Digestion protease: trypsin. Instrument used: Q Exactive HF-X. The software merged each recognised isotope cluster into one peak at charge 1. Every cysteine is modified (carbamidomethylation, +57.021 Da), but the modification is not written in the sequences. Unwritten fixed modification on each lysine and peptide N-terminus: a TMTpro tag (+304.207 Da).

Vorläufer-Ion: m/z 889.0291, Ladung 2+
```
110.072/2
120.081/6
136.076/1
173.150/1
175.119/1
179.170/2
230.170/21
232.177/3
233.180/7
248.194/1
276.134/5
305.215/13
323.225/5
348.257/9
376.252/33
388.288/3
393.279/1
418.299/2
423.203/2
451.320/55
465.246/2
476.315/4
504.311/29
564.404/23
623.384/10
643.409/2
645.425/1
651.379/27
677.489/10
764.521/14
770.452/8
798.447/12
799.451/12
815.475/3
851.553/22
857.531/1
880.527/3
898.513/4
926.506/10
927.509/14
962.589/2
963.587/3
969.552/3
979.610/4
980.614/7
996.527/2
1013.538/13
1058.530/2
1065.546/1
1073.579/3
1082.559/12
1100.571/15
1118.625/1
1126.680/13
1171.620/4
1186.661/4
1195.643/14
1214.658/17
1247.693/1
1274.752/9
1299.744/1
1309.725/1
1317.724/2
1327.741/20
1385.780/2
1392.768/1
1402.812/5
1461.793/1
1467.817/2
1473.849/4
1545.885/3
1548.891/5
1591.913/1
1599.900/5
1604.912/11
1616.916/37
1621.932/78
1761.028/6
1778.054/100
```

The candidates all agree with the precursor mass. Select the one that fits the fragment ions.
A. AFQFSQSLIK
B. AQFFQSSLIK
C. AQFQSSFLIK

AQFFQSSLIK, candidate B. b and y ions matched to peaks: 11 for A, 14 for B and 8 for C.

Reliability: very high, 99%
Annotated peaks: 451.320: y1, 564.404: y2, 677.489: y3, 764.521: y4, 851.553: y5, 979.610: y6, 1126.680: y7, 376.252: b1, 504.311: b2, 651.379: b3, 798.447: b4, 926.506: b5, 1013.538: b6, 1100.571: b7, 962.589: y6-NH3, 1082.559: b7-H2O, 1195.643: b8-H2O, 348.257: a1, 476.315: a2, 623.384: a3, 770.452: a4, 898.513: a5, 276.134: internal QF, 423.203: internal QFF, 120.081: F immonium, 305.215: whole tag, 799.451: b4 13C, 963.587: y6-NH3 13C